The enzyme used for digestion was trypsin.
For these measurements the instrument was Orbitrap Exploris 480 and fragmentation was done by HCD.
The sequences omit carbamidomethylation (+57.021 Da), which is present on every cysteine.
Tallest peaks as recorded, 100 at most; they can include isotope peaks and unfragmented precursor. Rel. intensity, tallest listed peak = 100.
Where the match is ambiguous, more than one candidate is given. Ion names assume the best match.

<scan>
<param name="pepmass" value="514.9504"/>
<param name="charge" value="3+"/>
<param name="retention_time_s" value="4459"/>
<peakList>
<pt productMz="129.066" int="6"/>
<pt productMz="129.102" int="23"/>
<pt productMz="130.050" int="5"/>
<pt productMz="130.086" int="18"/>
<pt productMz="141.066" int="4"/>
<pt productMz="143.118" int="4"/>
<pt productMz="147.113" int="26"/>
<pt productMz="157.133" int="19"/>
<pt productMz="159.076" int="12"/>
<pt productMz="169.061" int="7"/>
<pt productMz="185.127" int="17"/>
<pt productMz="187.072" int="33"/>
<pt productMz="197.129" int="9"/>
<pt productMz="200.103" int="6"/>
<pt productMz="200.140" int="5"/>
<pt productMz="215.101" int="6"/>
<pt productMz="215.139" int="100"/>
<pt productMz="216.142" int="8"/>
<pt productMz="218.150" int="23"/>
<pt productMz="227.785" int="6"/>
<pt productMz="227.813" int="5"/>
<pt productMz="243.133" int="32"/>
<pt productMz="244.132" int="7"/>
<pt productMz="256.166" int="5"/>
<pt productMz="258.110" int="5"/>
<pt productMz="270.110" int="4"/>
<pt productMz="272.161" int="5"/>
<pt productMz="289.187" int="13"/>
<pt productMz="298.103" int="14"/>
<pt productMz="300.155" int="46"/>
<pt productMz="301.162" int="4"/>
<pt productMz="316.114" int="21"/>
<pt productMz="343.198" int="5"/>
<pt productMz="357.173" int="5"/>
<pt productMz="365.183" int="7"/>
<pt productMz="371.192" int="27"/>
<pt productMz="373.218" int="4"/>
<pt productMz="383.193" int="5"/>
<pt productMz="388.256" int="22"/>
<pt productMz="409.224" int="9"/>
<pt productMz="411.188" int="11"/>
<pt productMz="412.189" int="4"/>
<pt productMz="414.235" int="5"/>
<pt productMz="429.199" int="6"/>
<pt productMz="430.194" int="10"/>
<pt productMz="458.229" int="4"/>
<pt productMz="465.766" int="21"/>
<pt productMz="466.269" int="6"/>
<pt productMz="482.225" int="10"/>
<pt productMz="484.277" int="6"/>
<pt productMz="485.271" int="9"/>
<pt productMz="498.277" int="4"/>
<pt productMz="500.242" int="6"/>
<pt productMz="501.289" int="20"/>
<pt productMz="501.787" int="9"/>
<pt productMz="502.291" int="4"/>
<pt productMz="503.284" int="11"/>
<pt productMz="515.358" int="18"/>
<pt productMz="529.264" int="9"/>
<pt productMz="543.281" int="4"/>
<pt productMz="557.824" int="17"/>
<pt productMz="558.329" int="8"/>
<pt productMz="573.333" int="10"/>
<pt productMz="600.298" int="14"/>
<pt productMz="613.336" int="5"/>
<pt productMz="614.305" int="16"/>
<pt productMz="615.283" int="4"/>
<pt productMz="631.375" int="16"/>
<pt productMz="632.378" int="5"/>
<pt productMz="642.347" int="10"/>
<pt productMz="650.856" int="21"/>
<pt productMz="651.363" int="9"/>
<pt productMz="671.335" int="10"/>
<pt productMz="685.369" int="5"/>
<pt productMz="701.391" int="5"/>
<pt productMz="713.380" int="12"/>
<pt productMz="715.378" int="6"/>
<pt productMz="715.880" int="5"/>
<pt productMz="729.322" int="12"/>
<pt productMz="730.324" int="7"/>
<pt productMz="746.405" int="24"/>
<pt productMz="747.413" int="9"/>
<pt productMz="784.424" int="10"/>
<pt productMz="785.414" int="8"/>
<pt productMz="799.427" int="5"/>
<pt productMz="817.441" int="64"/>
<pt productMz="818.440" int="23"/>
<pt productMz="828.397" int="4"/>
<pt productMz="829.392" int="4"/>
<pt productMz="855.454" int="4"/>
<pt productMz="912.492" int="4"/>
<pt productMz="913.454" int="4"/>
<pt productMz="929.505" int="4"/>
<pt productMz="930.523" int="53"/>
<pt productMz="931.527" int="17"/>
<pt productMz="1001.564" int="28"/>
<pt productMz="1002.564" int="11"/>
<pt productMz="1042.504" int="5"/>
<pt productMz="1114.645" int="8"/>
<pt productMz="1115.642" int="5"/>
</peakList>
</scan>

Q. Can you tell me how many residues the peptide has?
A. It contains 15 residues.

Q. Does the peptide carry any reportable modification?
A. No, there is none to report.

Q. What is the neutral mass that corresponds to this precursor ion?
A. 1541.829 Da [(m/z − 1.00728) × 3].

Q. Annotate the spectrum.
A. 147.113 -> y1 +K | 218.150 -> y2 +A | 289.187 -> y3 +A | 388.256 -> y4 +V | 503.284 -> y5 +D | 631.375 -> y6 +K | 746.405 -> y7 +D | 817.441 -> y8 +A | 409.224 -> y8(2+) | 930.523 -> y9 +L | 465.766 -> y9(2+) | 1001.564 -> y10 +A | 501.289 -> y10(2+) | 1114.645 -> y11 +L | 557.824 -> y11(2+) | 650.856 -> y13(2+) +GE | 715.378 -> y14(2+) +E | 243.133 -> b2 +LE | 300.155 -> b3 +G | 429.199 -> b4 +E | 129.102 -> y1-18 | 130.086 -> y1-17 | 200.140 -> y2-18 | 485.271 -> y5-18 | 799.427 -> y8-18 | 613.336 -> y12-18(2+) | 642.347 -> y13-17(2+) | 411.188 -> b4-18 | 215.139 -> a2 | 272.161 -> a3 | 157.133 -> LA-28 internal | 159.076 -> EG-28 internal | 169.061 -> EG-18 internal | 185.127 -> LA internal | 187.072 -> EG internal | 215.101 -> DV internal | 256.166 -> ALA internal | 298.103 -> EGE-18 internal | 316.114 -> EGE internal | 343.198 -> KDV internal | 371.192 -> GELA internal | 414.235 -> KDVA internal | 430.194 -> ADKD internal | 216.142 -> a2 M+1 | 412.189 -> b4-18 M+1 | 466.269 -> y9(2+) M+1 | 501.787 -> y10(2+) M+1 | 502.291 -> y10(2+) M+2 | 558.329 -> y11(2+) M+1 | 632.378 -> y6 M+1 | 651.363 -> y13(2+) M+1 | 715.880 -> y14(2+) M+1 | 747.413 -> y7 M+1 | 818.440 -> y8 M+1 | 931.527 -> y9 M+1 | 1002.564 -> y10 M+1 | 1115.642 -> y11 M+1

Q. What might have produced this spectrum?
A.
#1 LEGELALADKDVAAK 99%